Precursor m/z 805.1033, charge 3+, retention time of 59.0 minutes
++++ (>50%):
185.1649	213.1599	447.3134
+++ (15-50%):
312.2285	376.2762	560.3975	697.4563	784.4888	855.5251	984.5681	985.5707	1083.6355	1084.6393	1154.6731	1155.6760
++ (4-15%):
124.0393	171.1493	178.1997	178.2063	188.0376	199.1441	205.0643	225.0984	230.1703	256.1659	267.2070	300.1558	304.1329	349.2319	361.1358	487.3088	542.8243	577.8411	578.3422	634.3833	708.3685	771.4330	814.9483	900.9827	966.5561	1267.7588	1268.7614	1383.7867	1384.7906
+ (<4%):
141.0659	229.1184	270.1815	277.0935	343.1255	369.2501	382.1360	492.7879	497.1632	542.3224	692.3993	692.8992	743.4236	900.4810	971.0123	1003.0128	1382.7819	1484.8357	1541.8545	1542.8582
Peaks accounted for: {"376.2762": "y1", "447.3134": "y2", "560.3975": "y3", "697.4563": "y4", "349.2319": "y4++", "784.4888": "y5", "855.5251": "y6", "984.5681": "y7", "492.7879": "y7++", "1083.6355": "y8", "542.3224": "y8++", "1154.6731": "y9", "577.8411": "y9++", "1267.7588": "y10", "634.3833": "y10++", "1382.7819": "y11", "213.1599": "b2", "312.2285": "b3", "966.5561": "y7-H2O", "185.1649": "a2", "171.1493": "internal-VV-CO", "199.1441": "internal-VV", "205.0643": "internal-GM[Oxidation]", "225.0984": "internal-SH", "229.1184": "internal-DI", "256.1659": "internal-VVG", "300.1558": "internal-DIA", "304.1329": "internal-VGM[Oxidation]", "361.1358": "internal-SGTD", "369.2501": "internal-LVVG", "230.1703": "intact tag", "985.5707": "y7 isotope", "1084.6393": "y8 isotope", "1155.6760": "y9 isotope", "1268.7614": "y10 isotope", "1383.7867": "y11 isotope", "1384.7906": "y11 2nd isotope"}
Candidate peptides:
#1 VLVVGM[Oxidation]GNSGTDIAVEASHLAK[TMT6plex] (confidence 0.99)
Formula: C101[13C]4H178N27[15N]O34S
Calculated mass: 2412.2886 Da
Precursor error: -0.2 ppm
Matched intensity: 85%
Cleavages seen: 13 of 21
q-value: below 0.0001
Protein: Flavin-containing monooxygenase 1 (Fmo1, P50285)
Protein positions: 187-208
Organism: Mus musculus
Precursor neutral mass: 2412.288 Da
Order taken from the database: V1-L2, V4-T11

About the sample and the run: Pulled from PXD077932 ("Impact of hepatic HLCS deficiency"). The material is from Mus musculus. Protease: trypsin. Measured on Orbitrap Fusion Lumos (HCD).